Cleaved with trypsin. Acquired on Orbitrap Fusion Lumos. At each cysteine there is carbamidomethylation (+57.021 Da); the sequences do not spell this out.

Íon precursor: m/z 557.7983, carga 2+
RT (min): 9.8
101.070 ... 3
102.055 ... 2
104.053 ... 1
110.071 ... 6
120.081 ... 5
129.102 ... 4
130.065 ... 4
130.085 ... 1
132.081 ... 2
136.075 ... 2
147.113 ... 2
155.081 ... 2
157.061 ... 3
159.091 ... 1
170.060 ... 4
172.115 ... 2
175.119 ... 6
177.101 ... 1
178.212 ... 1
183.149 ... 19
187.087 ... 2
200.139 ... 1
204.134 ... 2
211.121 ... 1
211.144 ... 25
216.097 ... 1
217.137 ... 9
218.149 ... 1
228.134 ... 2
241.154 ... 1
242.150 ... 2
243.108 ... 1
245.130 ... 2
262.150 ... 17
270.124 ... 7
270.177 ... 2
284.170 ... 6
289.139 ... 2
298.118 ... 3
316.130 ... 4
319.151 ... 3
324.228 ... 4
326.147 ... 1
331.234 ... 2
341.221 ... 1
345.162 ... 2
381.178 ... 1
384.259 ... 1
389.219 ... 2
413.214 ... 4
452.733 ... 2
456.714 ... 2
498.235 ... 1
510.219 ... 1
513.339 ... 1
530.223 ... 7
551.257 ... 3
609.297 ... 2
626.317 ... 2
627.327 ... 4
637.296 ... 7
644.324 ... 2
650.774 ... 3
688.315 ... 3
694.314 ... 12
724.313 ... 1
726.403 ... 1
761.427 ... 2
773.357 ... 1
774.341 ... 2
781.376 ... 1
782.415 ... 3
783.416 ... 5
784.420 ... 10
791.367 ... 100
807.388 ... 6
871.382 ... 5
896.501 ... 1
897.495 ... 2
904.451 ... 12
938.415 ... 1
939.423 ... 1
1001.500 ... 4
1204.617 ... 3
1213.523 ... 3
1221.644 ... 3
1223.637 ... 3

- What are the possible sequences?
  LPLPGPYDSR (prob. 99%)

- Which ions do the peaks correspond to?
  y1+ 175.119, y2+ 262.150, y5+ 637.296, y5++ 319.151, y6+ 694.314, y7+ 791.367, y8+ 904.451, y8++ 452.733, y9+ 1001.500, b2+ 211.144, b3+ 324.228, y7-H2O+ 773.357, y7-NH3+ 774.341, a2+ 183.149, internal PG 155.081, internal PGPYD 530.223, Y immonium 136.075

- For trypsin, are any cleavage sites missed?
  None.

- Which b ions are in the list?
  b2 and b3.